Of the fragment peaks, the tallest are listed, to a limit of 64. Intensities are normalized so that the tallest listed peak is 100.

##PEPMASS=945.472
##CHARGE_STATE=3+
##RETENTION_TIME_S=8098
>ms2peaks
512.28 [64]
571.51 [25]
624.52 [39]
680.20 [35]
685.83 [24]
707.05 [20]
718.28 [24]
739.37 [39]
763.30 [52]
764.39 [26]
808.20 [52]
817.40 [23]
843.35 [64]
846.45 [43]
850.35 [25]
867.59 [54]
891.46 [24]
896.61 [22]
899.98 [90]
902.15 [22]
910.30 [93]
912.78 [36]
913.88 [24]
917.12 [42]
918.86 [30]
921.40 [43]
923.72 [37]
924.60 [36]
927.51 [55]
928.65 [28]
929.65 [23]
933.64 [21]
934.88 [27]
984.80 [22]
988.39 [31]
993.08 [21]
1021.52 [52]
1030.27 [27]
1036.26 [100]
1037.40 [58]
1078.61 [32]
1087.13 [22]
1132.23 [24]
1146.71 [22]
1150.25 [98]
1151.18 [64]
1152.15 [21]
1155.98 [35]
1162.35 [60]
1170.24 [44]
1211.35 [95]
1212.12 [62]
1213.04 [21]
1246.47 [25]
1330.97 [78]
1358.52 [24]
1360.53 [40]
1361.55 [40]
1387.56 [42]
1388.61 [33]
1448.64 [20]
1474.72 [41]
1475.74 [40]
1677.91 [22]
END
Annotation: y4 at 512.28, y6 at 739.37, y7 at 867.59, y8 at 1030.27, y12 at 1387.56, y13 at 1474.72, y15^2+ at 843.35, y16^2+ at 899.98, y23^2+ at 1246.47, b5 at 763.30, b7 at 921.40, b11 at 1360.53, b17^2+ at 984.80, b20^2+ at 1162.35, b23^2+ at 1330.97, y7-NH3 at 850.35, y19^2+ or b8 at 1036.26, b5 isotope at 764.39, b11 isotope at 1361.55, y12 isotope at 1388.61, y13 isotope at 1475.74
Best candidate: [+229.1629]-LFGTDGTDNPLSGGDQYQNITVHR
Reliability: firm, 99%
PTMs: a TMT 6/10/11-plex tag on the N-terminus
Chemical formula: C119[13C]4H189N34[15N]O42
Taxon: Homo sapiens
Stretches of unproven order: F2-D5, G6-T7, P10-L11, G13-Q16, N19-I20, T21-H23

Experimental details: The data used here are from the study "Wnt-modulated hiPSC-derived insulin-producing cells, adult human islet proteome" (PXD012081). The sample was taken from Homo sapiens. Experimental condition: run type: fraction series; material: hiPSC-derived pancreatic endocrine cells and adult pancreatic islets (mixed in TMT pool); extract: basic pH reversed-phase peptide fraction. The enzyme used for digestion was trypsin. Spectra were recorded on Orbitrap Fusion using CID fragmentation. Fragment masses are of low resolution, good to about 0.5 m/z.